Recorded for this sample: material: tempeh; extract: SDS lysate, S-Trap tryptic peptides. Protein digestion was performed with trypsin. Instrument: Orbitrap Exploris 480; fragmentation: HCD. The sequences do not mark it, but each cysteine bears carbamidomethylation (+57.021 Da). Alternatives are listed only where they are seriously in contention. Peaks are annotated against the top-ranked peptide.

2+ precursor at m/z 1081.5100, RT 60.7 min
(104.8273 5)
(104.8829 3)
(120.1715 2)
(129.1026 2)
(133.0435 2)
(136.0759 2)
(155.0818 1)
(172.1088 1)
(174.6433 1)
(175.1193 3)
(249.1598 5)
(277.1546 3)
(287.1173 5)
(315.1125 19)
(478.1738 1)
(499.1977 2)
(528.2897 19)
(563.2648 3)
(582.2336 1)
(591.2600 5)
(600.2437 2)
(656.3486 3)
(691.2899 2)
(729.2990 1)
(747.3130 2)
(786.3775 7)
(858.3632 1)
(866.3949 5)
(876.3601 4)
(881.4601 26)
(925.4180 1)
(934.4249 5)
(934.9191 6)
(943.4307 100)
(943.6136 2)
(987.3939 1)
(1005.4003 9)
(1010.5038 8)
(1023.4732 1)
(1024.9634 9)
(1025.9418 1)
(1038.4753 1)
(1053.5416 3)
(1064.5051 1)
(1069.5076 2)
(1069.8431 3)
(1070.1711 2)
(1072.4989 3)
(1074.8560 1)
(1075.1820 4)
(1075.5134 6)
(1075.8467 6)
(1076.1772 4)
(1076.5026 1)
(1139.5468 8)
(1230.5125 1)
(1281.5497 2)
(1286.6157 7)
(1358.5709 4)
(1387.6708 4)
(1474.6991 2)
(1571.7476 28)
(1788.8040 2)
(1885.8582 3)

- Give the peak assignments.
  {"y1": 175.1193, "y4": 528.2897, "y5": 656.3486, "y7": 881.4601, "y8": 1010.5038, "y9": 1139.5468, "y10": 1286.6157, "y11": 1387.6708, "y12": 1474.6991, "y13": 1571.7476, "y13^2": 786.3775, "y14^2": 866.3949, "y15": 1788.8040, "y16": 1885.8582, "y16^2": 943.4307, "y17^2": 1024.9634, "b2": 277.1546, "b5": 591.2600, "b11": 1281.5497, "y16-H2O^2": 934.4249, "y16-NH3^2": 934.9191, "a2": 249.1598, "a5": 563.2648, "precursor-H2O^2": 1072.4989, "PG internal": 155.0818, "PGC internal": 315.1125, "YPGC internal": 478.1738, "PGCPS internal": 499.1977, "PGCPST internal": 600.2437, "imm(C(cam))": 133.0435, "imm(Y)": 136.0759}

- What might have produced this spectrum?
  IYPGCPSTFEEPQQPQQR [very high]